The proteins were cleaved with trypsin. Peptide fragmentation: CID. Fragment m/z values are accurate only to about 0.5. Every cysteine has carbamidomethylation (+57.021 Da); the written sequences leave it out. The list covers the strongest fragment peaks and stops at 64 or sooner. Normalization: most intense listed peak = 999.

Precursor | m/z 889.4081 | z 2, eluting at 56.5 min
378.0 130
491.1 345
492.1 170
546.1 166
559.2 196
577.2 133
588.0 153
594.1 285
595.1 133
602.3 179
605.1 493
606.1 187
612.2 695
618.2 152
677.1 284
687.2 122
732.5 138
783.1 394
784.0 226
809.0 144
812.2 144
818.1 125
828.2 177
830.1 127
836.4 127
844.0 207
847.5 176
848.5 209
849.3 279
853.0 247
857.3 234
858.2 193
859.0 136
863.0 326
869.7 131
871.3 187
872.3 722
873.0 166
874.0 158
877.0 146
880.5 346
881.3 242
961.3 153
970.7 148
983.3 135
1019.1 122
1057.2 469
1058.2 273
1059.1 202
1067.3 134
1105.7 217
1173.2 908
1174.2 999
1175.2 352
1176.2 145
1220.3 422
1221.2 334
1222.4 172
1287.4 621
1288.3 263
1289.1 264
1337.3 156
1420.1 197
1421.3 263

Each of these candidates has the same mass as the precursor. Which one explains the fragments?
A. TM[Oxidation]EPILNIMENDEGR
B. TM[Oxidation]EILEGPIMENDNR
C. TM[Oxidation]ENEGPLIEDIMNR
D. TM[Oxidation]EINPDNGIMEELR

Chosen: D (TM[Oxidation]EINPDNGIMEELR). b and y ions matched in the spectrum: 3 for A, 5 for B, 2 for C and 9 for D.

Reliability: very strong
Fragment assignments: 546.1 is y4 | 677.1 is y5 | 847.5 is y7 | 961.3 is y8 | 1173.2 is y10 | 1287.4 is y11 | 378.0 is b3 | 491.1 is b4 | 605.1 is b5 | 588.0 is b5-NH3 | 577.2 is a5 | 880.5 is prec-H2O(2+) | 606.1 is b5 isotope | 1288.3 is y11 isotope